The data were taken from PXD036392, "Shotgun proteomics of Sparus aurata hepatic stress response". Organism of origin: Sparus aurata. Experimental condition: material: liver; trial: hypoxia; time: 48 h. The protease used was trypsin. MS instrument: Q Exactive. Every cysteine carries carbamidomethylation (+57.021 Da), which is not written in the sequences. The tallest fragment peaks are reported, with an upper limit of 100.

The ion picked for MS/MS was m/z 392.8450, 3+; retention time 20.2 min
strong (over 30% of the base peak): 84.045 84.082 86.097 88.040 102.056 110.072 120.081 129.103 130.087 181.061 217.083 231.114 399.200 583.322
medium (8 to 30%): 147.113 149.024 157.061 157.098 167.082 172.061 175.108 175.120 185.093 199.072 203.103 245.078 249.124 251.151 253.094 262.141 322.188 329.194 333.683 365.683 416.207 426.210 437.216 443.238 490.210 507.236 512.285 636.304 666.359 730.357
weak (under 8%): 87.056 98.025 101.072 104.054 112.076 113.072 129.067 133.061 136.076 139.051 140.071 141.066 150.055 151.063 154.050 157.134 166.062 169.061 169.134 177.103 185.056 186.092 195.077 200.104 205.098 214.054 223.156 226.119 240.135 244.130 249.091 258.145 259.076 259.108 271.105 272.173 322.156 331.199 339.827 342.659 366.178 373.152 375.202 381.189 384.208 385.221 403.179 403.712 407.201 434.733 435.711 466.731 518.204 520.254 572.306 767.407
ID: DETTM[Oxidation]ALHDK (99%)
Modifications: oxidation on M5
Elemental formula: C47H77N13O20S
Precursor error: +0.3 ppm
Explained intensity: 52%
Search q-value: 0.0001
Protein match: adenosine kinase (ADK, A0A671YU26)
Location: 295-304
Neutral mass: 1175.513 Da
Peak assignments:
imm(E-H2O)	84.045
imm(K-NH3)	84.082
imm(L/I)	86.097
a1	88.040
imm(E)	102.056
imm(M)	104.054
imm(H)	110.072
y1-H2O	129.103
y1-NH3	130.087
y1	147.113
y3++	200.104
a2	217.083
y2-H2O	244.130
b2	245.078
y2	262.141
int ALH	322.188
y6-CH4SO++	333.683
y6++	365.683
int LHD	366.178
y3-H2O	381.189
y7-CH4SO++	384.208
y3	399.200
y7-H2O++	407.201
y7++	416.207
y8-CH4SO++	434.733
int ALHD	437.216
y8++	466.731
y4	512.285
y5	583.322
y6-CH4SO	666.359
y6	730.357
y7-CH4SO	767.407